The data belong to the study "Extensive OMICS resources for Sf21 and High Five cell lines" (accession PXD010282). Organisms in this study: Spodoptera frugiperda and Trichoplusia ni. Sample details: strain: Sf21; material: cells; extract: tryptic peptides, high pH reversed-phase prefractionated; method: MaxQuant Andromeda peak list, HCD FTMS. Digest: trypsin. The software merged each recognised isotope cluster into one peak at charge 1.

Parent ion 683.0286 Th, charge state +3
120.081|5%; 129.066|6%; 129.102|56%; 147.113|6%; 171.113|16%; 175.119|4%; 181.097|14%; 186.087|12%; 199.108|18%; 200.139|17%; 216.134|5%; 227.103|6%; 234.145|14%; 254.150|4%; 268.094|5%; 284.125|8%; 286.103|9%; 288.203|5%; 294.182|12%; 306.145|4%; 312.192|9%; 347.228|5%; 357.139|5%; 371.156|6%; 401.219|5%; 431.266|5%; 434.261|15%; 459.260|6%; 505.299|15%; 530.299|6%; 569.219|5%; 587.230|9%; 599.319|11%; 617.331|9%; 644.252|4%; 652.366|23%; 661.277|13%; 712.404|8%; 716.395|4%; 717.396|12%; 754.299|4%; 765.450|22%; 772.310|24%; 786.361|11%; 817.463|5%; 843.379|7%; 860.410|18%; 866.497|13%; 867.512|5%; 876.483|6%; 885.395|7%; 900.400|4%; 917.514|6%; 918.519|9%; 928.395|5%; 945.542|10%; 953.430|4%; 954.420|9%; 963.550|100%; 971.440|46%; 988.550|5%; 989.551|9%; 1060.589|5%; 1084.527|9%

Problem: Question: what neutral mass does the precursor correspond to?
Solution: Mass (neutral) 2046.064 Da, computed as (m/z − 1.00728) × 3.

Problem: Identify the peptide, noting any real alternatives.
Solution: AKPEGSSEGQIPTLFASISK [firm]

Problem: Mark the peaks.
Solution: 147.113: y1; 234.145: y2; 347.228: y3; 434.261: y4; 505.299: y5; 652.366: y6; 765.450: y7; 866.497: y8; 963.550: y9; 200.139: b2; 786.361: b8; 843.379: b9; 971.440: b10; 1084.527: b11; 129.102: y1-H2O; 216.134: y2-H2O; 945.542: y9-H2O; 953.430: b10-H2O; 954.420: b10-NH3; 171.113: int PT-CO; 181.097: int PT-H2O; 186.087: int GQ; 199.108: int PT; 227.103: int PE; 284.125: int PEG; 294.182: int IPT-H2O; 306.145: int FAS; 312.192: int IPT; 371.156: int PEGS; 459.260: int PTLF; 530.299: int PTLFA; 587.230: int PEGSSE; 617.331: int PTLFAS; 120.081: F immonium

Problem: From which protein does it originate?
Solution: Hydroxysteroid dehydrogenase-like protein 2 (LOC118264668, A0A9R0F2W3, Spodoptera frugiperda), residues 291 to 310.

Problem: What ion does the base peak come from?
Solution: The peak at m/z 963.550 is assigned to y9, which represents the last 9 residues (PTLFASISK), charge 1+.

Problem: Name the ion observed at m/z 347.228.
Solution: The annotation at m/z 347.228 is y3, which stands for the last 3 residues (ISK), charge 1+.

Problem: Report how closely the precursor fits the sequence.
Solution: Since the calculated m/z is 683.0284, the error works out to +0.3 ppm.